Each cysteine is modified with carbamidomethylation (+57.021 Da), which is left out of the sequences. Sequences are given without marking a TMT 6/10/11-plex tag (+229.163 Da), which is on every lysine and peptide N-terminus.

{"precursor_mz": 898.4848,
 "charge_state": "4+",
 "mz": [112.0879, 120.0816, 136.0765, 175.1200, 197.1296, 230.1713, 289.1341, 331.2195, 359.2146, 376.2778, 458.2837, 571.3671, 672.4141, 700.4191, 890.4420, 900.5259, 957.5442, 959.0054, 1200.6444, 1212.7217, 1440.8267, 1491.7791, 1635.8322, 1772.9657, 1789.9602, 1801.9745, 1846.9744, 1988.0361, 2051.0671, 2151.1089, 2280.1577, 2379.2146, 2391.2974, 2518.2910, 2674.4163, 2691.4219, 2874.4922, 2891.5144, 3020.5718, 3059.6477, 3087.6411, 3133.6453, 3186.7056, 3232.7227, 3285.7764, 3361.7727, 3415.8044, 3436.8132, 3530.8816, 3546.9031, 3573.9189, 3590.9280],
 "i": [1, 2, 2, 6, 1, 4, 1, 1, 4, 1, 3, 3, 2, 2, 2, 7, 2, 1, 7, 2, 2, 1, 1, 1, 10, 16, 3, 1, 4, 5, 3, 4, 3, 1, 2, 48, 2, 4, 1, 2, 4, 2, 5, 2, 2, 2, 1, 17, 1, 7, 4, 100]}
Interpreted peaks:
| m/z | ion |
|---|---|
| 112.0879 | R-NH3 immonium |
| 120.0816 | F immonium |
| 136.0765 | Y immonium |
| 175.1200 | y1 |
| 197.1296 | PV internal |
| 230.1713 | whole tag |
| 289.1341 | y2-NH3 |
| 331.2195 | a1 |
| 359.2146 | b1 |
| 458.2837 | b2 |
| 571.3671 | b3 |
| 672.4141 | b4 |
| 700.4191 | y6 |
| 900.5259 | b6 |
| 957.5442 | b7 |
| 959.0054 | y18(2+) |
| 1200.6444 | y11 |
| 1212.7217 | b9 |
| 1440.8267 | b11 |
| 1789.9602 | b14 |
| 1801.9745 | y17 |
| 1846.9744 | b15 |
| 1988.0361 | y19 |
| 2051.0671 | b17 |
| 2151.1089 | y20 |
| 2280.1577 | y21 |
| 2379.2146 | y22 |
| 2391.2974 | b20 |
| 2518.2910 | y23-NH3 |
| 2691.4219 | y25 |
| 2874.4922 | b25-NH3 |
| 2891.5144 | b25 |
| 3020.5718 | y28 |
| 3059.6477 | a27 |
| 3087.6411 | b27 |
| 3133.6453 | y29 |
| 3186.7056 | b28 |
| 3232.7227 | y30 |
| 3285.7764 | b29 |
| 3590.9280 | precursor |
Peptide call: EVITIDGVRVEYADGFGLARPSNTTPVVVMR (very high, 99%)
Modifications: only the fixed ones
Precursor error: -0.8 ppm
Share of listed intensity explained: 87%
Backbone bonds with an ion: 20 of 30
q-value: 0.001
Observed mass: 3589.910 Da

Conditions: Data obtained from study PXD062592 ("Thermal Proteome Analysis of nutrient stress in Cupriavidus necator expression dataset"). This sample is of Cupriavidus necator H16 origin. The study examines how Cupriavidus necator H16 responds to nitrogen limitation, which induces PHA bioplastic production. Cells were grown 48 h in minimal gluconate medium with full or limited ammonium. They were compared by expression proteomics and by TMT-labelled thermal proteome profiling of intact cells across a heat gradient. Sample details: strain: H16; material: cells. Protease used: trypsin. Acquired on Q Exactive. The software merged each recognised isotope cluster into one peak at charge 1.